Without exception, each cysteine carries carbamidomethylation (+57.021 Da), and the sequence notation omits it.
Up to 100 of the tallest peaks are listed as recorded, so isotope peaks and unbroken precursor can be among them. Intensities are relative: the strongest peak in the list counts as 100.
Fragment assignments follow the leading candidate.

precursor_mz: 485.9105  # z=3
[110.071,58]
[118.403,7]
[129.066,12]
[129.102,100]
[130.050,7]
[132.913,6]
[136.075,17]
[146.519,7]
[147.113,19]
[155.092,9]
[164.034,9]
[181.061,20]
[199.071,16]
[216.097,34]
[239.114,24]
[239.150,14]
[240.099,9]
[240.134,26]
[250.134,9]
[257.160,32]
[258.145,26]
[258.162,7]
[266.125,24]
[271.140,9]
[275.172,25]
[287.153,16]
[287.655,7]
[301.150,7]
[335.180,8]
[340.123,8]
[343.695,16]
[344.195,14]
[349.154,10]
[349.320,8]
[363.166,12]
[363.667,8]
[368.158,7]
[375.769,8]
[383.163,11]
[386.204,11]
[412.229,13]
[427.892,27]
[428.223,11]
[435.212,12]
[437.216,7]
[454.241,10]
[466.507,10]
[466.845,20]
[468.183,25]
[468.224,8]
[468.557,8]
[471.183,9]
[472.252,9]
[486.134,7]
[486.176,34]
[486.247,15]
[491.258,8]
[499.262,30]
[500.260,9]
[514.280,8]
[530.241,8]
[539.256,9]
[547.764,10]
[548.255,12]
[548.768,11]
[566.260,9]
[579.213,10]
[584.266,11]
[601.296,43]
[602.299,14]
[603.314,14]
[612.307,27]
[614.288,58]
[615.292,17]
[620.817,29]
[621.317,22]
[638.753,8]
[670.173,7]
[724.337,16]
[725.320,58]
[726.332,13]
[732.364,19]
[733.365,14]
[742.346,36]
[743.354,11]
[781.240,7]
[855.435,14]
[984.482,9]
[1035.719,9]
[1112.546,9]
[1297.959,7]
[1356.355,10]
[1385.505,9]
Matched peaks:
147.113 y1
275.172 y2
412.229 y3
499.262 y4
250.134 y4++
614.288 y5
742.346 y6
855.435 y7
984.482 y8
1112.546 y9
620.817 y10++
216.097 b2
472.252 b4
601.296 b5
301.150 b5++
129.102 y1-H2O
257.160 y2-H2O
258.145 y2-NH3
724.337 y6-H2O
725.320 y6-NH3
363.166 y6-NH3++
547.764 y9-H2O++
548.255 y9-NH3++
612.307 y10-NH3++
199.071 b2-NH3
454.241 b4-H2O
584.266 b5-NH3
266.125 HQ internal
340.123 DSH internal
386.204 KQQ(+0.98) internal
468.183 QDSH internal
110.071 Imm-H
258.162 y2-H2O isotope
363.667 y6-NH3++ isotope
500.260 y4 isotope
602.299 b5 isotope
615.292 y5 isotope
621.317 y10++ isotope
743.354 y6 isotope
Interpretation: SQKQQ(+0.98)LQDSHQK, 98%
Theoretical neutral mass: 1454.7114 Da | Mass error: -1.2 ppm | Intensity explained: 58% | Cleavages seen: 10 of 11 | Protein match: Glycinin G4 (GY4, P02858) | Position in protein: 126-137 | Taxon: Glycine max | Observed mass: 1454.710 Da | Order not fixed by the main ion series: S1-Q2

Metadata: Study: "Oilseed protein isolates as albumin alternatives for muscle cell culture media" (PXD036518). Alkaline extraction (pH 12.5), acid precipitation (pH 4.5), resolubilization at pH 7.2, 3 kDa ultrafiltration; DTT/IAA, S-trap trypsin digestion; nanoLC C18 100-min gradient, Orbitrap Exploris 480 DDA. Sample conditions: organism: Glycine max; material: soybean protein isolate; extract: alkaline extraction, acid precipitation, soluble at pH 7.2, ultrafiltration 3 kDa. Cleavage enzyme: trypsin. How were the spectra acquired? On Orbitrap Exploris 480, using HCD.